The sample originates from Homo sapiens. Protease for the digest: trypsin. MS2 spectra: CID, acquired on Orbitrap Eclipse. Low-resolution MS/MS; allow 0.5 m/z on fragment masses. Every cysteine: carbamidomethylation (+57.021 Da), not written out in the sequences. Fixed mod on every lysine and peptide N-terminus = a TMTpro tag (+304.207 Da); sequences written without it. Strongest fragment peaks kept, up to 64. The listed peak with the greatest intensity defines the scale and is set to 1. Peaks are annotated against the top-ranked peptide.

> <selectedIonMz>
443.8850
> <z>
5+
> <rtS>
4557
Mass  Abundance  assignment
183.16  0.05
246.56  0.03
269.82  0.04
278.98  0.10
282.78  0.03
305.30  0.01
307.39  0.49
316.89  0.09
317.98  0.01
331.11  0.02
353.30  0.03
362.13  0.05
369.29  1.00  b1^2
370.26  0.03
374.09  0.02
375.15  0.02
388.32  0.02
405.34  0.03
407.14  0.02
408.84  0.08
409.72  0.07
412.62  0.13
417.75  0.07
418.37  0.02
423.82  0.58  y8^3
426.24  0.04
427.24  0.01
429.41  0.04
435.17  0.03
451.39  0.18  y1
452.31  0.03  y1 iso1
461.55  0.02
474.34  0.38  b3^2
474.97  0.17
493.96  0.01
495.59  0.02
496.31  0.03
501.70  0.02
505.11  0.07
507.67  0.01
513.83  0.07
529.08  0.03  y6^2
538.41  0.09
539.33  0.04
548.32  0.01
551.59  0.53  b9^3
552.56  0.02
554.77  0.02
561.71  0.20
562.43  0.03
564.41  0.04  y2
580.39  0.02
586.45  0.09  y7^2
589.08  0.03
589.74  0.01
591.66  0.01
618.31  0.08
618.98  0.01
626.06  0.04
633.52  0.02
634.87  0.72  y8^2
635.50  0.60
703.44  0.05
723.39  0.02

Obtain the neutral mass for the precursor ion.
Mass (neutral) 2214.389 Da, computed as (m/z − 1.00728) × 5.

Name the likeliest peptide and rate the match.
KPIPDEHLILK
Assignment confidence: highly likely

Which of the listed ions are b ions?
b1, b3 and b9.

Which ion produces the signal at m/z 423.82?
That's y8^3 at m/z 423.82, in other words the last 8 residues (PDEHLILK), charge 3+.

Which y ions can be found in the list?
y1, y2, y6, y7 and y8.